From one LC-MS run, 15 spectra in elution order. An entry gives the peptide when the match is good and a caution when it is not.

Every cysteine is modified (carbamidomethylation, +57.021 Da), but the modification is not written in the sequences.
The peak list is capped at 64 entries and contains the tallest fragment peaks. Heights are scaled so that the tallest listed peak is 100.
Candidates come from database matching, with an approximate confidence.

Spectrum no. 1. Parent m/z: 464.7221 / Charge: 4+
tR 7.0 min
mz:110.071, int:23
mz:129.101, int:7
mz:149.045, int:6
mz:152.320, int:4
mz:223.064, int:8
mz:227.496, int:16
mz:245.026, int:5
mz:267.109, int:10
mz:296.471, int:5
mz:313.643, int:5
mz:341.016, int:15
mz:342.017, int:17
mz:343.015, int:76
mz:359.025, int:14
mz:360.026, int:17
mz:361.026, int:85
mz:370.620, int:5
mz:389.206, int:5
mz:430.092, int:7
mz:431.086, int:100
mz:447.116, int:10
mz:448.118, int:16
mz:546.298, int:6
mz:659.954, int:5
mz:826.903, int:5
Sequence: no reliable match

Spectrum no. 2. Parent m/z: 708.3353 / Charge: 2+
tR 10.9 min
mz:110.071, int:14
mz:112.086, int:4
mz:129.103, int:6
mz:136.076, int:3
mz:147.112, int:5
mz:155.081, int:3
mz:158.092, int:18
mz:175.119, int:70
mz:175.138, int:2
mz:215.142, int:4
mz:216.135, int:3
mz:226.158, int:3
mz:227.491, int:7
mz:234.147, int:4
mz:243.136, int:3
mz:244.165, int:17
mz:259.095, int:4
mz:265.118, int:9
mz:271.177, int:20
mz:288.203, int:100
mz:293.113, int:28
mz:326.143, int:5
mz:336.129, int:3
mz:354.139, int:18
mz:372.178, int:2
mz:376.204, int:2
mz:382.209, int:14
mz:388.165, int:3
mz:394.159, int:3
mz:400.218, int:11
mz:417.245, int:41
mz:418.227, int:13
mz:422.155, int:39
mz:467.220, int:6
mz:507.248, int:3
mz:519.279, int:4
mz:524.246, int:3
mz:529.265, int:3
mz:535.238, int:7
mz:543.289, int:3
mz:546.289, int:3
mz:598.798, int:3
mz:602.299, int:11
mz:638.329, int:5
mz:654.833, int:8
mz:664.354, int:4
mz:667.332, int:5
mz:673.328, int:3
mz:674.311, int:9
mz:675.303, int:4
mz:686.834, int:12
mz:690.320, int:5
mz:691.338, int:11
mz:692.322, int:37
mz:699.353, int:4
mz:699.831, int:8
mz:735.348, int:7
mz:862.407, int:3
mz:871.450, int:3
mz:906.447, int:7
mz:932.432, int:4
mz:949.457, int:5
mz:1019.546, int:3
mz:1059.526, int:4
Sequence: none found

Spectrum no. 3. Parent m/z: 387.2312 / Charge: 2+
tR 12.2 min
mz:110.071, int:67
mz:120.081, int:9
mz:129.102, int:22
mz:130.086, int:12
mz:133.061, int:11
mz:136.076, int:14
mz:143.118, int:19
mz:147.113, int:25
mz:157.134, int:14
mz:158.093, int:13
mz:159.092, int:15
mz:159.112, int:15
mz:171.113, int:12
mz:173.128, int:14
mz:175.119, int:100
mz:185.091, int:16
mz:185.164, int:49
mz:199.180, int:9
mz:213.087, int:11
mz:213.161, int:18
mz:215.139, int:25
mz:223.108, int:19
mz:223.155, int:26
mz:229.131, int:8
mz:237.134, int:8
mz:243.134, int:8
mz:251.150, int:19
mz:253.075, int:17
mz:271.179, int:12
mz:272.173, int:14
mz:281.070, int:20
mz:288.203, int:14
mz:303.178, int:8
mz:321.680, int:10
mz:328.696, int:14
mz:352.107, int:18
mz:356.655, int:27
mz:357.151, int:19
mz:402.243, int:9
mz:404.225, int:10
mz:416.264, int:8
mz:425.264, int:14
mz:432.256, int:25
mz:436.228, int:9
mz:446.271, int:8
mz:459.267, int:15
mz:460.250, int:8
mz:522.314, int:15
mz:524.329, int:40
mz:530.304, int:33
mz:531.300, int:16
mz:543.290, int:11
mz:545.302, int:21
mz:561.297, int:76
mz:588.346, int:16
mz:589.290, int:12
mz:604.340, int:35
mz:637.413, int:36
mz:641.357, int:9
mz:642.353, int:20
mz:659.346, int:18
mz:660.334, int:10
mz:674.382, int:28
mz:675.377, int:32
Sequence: VLESVAR
Conf.: moderate, 70%
Could also be: VLTVDAR (very weak, 5%); something else (very weak, 25%)
Fragment annotation, assuming the first: 175.12 = y1, 561.30 = y5, 185.16 = a2, 674.38 = y6, 432.26 = y4, 213.16 = b2, 158.09 = y1-NH3, 543.29 = y5-H2O, 229.13 = y2-NH3

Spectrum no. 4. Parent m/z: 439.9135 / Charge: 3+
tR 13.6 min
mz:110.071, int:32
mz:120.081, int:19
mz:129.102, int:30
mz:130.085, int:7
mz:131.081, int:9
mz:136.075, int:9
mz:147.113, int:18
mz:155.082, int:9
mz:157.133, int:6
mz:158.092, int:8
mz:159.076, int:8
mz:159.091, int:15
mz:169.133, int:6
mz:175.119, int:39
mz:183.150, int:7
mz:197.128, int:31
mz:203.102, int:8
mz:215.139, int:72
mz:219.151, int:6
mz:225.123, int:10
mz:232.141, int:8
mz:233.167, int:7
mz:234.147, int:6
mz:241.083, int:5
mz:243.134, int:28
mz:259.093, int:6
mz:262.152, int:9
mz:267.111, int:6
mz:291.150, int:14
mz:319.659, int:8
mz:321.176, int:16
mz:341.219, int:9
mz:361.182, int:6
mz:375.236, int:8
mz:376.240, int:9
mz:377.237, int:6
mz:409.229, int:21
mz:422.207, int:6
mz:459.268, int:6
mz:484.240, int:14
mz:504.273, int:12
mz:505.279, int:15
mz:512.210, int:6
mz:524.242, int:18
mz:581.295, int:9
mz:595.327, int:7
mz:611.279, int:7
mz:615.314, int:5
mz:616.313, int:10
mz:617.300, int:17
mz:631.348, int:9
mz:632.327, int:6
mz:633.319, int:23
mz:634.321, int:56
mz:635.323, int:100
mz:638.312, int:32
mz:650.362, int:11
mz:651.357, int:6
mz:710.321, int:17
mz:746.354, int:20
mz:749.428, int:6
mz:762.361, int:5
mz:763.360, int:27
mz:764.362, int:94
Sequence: SAIEHVQGHLVK
Conf.: weak, 40%
Could also be: something else (weak, 60%)
Fragment annotation: 110.07 = Imm-H, 129.10 = y1-H2O, 147.11 = y1, 131.08 = a2, 159.08 = b2, 130.09 = y1-NH3, 459.27 = y8++
Probably mixed in: TSHGEVISVPHR, 3+, precursor 440.23. Ions: 175.12 = y1, 409.23 = y3, 512.21 = b5, 595.33 = y5, 611.28 = b6

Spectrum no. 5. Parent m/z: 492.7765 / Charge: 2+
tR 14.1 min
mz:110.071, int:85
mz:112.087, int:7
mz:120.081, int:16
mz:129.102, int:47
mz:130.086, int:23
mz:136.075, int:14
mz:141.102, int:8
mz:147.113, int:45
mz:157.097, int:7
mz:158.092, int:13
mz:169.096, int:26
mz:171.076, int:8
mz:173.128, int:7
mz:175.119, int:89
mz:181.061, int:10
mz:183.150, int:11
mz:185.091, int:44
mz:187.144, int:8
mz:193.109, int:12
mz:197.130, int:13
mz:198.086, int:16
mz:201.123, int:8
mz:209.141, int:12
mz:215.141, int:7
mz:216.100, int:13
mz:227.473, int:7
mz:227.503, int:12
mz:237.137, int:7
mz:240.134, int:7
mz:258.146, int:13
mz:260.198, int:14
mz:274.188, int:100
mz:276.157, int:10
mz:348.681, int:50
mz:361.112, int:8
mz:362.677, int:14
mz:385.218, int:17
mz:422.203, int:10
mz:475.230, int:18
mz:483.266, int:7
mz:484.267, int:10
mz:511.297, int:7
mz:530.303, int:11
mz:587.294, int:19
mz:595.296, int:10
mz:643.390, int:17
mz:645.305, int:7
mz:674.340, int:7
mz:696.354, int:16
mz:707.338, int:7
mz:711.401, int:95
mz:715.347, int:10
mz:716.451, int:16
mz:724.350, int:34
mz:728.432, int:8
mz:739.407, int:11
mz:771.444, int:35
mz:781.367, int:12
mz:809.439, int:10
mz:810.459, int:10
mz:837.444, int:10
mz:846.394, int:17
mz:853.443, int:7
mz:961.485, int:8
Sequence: no reliable match

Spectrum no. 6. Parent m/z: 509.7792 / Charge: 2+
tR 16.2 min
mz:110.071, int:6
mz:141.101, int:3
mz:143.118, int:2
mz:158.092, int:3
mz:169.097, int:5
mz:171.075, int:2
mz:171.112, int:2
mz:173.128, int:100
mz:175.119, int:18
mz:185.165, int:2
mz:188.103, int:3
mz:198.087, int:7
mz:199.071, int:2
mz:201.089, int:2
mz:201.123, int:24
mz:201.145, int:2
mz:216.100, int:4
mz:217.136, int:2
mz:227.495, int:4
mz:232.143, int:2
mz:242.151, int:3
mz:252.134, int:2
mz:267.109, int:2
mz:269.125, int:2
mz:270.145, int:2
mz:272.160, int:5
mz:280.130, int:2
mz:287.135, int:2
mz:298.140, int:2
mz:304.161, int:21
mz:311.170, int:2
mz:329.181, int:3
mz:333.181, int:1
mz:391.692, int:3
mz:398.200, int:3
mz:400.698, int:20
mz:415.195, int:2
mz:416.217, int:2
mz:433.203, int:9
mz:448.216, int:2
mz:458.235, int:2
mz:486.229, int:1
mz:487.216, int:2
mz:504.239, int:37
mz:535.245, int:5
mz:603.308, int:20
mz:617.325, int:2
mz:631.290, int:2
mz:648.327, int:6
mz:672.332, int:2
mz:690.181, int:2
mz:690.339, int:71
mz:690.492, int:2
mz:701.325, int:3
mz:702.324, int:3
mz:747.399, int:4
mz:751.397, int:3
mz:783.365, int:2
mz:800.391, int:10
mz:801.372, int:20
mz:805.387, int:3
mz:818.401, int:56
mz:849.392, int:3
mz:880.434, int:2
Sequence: TVAVITSDGR
Conf.: weak, 60%
Could also be: something else (weak, 40%)
Fragment annotation: 173.13 = a2, 201.12 = b2, 175.12 = y1, 648.33 = y6, 272.16 = b3, 535.25 = y5, 747.40 = y7, 158.09 = y1-NH3, 232.14 = y2
Probably mixed in: SLQSVAEER, 2+, precursor 509.76. Ions: 304.16 = y2, 329.18 = b3, 433.20 = y3, 504.24 = y4, 603.31 = y5, 690.34 = y6, 818.40 = y7

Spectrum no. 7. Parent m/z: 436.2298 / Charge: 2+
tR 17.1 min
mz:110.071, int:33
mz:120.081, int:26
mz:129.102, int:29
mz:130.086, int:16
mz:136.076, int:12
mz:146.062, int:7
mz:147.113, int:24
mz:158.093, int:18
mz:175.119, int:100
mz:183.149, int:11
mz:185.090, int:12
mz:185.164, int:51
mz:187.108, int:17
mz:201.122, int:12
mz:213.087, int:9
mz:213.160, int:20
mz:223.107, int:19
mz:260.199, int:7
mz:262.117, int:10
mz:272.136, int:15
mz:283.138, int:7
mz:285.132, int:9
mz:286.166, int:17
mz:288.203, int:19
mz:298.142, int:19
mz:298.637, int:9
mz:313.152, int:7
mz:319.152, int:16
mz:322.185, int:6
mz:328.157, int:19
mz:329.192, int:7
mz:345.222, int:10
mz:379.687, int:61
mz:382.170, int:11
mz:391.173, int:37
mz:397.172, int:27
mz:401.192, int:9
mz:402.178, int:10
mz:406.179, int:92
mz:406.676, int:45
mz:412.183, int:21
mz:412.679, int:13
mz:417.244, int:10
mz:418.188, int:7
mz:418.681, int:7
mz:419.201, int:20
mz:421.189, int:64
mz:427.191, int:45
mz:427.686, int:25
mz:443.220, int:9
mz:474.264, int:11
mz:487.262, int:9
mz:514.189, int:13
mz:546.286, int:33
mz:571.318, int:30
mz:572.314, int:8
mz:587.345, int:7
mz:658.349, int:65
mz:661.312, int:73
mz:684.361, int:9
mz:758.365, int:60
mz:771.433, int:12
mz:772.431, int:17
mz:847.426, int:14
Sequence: IPDEELR
Conf.: very strong, 98%
Chemical formula: C37H62N10O14 | Mass error: +0.4 ppm | Intensity explained: 26% | Stretches of unproven order: none
Fragment annotation: 175.12 = y1, 661.31 = y5, 379.69 = y6++, 758.37 = y6, 546.29 = y4, 288.20 = y2, 158.09 = y1-NH3, 183.15 = a2, 417.24 = y3

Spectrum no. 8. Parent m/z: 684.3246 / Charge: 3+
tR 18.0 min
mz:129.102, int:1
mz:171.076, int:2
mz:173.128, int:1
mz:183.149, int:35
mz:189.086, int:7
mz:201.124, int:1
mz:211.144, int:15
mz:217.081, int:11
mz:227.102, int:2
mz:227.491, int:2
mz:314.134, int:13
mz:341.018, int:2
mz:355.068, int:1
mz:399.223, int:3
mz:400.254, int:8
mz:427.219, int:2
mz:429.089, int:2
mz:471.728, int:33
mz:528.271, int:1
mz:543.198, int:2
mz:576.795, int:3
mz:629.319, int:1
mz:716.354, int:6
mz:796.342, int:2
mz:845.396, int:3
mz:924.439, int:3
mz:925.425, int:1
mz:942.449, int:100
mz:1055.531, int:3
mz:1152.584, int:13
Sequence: none found
A peptide near this m/z would explain some peaks: SEPIPESNDGPVK, 2+, precursor 684.83. Ions: 217.08 = b2, 314.13 = b3, 400.25 = y4, 427.22 = b4, 716.35 = y7, 845.40 = y8, 942.45 = y9, 1055.53 = y10, 1152.58 = y11

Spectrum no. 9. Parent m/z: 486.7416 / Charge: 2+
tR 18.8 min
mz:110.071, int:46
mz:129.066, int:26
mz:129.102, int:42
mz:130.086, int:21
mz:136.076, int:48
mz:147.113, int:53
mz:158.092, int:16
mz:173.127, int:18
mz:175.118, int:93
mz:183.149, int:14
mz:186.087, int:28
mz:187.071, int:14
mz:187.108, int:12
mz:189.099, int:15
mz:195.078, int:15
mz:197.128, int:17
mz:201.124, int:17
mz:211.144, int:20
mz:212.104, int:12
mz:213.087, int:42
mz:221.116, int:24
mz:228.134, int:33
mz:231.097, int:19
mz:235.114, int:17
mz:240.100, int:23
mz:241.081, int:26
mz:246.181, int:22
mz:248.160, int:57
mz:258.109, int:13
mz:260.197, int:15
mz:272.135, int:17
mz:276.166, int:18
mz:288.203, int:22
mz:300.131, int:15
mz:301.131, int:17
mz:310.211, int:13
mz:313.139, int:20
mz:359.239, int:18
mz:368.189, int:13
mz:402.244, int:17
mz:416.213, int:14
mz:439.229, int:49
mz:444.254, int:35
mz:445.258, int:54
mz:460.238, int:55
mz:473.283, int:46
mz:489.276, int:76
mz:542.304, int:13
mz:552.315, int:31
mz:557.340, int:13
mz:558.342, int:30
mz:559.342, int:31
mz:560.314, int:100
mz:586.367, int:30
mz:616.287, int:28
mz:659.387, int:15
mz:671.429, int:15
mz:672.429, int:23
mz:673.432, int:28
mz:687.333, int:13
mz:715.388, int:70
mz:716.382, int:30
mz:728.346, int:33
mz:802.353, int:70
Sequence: EQYLYTR
Conf.: strong, 85%
Could also be: something else (very weak, 15%)
Chemical formula: C44H65N11O14 | Mass error: -2.7 ppm | Intensity explained: 20% | Stretches of unproven order: E1-Q2
Fragment annotation: 175.12 = y1, 715.39 = y5, 439.23 = y3, 136.08 = Imm-Y, 552.32 = y4, 241.08 = b2-NH3, 240.10 = b2-H2O, 276.17 = y2, 158.09 = y1-NH3, 258.11 = b2

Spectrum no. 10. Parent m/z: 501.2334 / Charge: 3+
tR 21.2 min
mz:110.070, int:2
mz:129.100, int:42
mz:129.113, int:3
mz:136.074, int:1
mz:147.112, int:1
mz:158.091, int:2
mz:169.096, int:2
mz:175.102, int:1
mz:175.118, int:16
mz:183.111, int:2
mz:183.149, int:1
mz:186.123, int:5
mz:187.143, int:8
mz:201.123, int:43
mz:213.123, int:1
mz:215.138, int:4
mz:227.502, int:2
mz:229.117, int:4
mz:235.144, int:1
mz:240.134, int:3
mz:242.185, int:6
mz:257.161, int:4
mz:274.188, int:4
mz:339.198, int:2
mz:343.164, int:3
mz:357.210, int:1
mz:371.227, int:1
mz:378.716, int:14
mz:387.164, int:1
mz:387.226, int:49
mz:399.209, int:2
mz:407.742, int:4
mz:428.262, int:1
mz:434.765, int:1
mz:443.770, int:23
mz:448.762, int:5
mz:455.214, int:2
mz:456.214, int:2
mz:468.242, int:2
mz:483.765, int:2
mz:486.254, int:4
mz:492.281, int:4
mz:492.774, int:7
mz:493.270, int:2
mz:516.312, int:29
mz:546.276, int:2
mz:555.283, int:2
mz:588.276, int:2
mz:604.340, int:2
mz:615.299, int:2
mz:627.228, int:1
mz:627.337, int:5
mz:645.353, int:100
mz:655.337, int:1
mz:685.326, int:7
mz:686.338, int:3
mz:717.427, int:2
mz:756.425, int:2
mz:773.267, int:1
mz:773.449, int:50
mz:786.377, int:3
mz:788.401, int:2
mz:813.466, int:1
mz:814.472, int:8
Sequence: unidentified

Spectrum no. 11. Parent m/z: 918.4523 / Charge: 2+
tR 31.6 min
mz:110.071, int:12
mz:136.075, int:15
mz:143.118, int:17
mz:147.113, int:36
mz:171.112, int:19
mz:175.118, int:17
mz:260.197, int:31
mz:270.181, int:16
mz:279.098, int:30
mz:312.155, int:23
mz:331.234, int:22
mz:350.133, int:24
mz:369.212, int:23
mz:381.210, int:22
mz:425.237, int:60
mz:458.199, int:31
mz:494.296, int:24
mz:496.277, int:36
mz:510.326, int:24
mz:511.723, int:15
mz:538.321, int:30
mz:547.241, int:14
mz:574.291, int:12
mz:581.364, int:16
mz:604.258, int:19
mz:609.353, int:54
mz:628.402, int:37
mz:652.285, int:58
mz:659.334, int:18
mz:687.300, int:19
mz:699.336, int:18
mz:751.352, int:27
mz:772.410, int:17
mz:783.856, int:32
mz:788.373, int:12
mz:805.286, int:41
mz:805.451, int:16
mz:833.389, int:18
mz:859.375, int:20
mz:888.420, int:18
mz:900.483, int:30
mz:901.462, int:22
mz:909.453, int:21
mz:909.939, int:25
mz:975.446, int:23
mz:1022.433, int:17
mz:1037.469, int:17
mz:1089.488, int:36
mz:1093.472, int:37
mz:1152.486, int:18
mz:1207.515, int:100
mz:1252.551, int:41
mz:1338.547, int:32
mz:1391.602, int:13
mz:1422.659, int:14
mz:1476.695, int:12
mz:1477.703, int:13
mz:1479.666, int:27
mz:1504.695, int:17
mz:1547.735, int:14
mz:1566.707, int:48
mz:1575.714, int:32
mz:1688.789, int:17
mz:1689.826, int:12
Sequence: not identified

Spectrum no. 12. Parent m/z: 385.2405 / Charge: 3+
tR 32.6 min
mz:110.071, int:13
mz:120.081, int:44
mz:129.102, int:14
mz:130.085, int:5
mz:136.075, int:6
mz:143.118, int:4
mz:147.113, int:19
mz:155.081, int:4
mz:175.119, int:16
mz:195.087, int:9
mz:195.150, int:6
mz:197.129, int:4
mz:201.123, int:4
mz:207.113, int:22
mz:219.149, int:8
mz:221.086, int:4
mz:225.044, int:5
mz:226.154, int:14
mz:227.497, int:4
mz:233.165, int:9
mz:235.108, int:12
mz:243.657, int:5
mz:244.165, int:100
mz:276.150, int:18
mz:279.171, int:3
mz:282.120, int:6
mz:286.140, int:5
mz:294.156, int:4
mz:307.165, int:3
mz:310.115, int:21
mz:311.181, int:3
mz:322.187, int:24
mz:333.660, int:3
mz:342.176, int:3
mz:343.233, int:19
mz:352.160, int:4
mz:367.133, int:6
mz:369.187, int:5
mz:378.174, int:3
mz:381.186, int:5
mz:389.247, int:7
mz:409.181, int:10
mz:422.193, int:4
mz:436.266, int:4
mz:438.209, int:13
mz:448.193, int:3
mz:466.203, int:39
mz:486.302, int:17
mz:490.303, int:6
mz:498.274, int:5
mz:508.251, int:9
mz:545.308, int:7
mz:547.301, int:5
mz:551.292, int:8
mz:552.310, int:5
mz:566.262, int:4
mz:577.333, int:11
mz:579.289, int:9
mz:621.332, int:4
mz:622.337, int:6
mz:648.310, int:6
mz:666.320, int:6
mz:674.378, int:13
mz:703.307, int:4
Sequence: not identified

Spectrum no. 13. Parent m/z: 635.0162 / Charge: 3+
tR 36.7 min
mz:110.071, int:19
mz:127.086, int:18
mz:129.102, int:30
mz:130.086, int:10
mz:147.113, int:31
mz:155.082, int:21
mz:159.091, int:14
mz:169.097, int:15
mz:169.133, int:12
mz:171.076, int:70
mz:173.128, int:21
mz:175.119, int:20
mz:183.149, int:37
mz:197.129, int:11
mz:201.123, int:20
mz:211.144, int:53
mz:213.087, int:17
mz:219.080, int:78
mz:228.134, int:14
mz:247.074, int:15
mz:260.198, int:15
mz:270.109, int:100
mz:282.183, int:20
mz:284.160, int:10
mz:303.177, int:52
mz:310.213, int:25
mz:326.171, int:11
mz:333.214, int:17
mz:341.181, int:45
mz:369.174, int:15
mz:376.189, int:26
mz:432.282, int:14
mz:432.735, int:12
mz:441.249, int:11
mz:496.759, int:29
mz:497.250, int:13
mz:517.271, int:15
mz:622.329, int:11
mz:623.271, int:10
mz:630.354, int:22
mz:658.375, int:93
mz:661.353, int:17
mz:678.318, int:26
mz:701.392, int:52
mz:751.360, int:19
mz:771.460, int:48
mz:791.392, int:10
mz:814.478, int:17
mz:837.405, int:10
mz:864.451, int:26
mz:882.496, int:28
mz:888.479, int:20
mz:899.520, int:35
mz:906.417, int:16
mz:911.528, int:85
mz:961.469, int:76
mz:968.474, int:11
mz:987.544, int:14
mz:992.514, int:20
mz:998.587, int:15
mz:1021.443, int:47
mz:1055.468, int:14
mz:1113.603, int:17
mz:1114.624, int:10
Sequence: KLDAGHELQPLAIVDQR
Conf.: strong, 90%
Chemical formula: C83H139N25O26 | Mass error: -2.9 ppm | Intensity explained: 25% | Stretches of unproven order: K1-H6, V14-D15
Fragment annotation: 911.53 = y8, 303.18 = y2, 701.39 = y6, 496.76 = b9++, 864.45 = b8, 376.19 = b7++, 630.35 = y5, 175.12 = y1, 282.18 = internal-PLA, 992.51 = b9, 110.07 = Imm-H, 814.48 = y7, 517.27 = y4, 432.74 = b8++, 622.33 = b6

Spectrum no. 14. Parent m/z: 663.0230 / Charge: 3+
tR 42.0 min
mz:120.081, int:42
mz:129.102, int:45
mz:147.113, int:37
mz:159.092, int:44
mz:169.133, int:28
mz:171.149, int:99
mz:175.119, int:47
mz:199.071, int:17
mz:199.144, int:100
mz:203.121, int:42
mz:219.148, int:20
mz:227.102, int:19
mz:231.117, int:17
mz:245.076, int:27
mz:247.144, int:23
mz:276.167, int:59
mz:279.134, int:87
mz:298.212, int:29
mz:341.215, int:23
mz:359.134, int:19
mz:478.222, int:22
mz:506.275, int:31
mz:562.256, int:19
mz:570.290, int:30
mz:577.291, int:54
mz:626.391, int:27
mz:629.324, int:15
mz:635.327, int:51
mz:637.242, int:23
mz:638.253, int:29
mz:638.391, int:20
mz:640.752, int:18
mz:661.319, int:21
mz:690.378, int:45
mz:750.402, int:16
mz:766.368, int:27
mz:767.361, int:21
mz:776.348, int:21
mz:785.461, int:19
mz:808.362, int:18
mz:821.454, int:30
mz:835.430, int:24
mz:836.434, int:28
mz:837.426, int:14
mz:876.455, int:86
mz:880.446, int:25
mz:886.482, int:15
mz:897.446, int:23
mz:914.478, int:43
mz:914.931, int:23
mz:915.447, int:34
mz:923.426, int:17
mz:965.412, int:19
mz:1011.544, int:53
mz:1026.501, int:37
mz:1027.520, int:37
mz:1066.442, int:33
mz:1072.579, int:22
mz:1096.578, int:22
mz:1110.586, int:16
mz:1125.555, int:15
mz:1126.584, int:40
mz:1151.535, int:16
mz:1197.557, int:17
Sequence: unidentified

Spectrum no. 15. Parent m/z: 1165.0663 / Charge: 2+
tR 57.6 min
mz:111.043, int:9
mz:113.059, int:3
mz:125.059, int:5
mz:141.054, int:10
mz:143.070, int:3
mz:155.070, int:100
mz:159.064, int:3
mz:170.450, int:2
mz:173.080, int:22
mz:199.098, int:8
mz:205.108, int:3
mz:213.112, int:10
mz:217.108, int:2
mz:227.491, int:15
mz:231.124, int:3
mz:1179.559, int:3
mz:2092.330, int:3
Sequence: none found

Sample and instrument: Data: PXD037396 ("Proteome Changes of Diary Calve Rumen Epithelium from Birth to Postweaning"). Derived from Bos taurus. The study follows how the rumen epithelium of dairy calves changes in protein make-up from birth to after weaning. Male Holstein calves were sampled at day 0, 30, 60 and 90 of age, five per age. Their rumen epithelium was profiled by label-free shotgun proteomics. Rumen epithelium ground in liquid nitrogen, lysed in urea buffer, reduced, alkylated, acetone precipitated, trypsin digested and C18 desalted. Label-free nanoLC-MS/MS on a C18 column with a Q Exactive HF, data-dependent top-40 HCD. Recorded for this sample: strain: Holstein; material: rumen epithelium. Cleaved with trypsin. Precursors were fragmented using HCD; instrument: Q Exactive HF.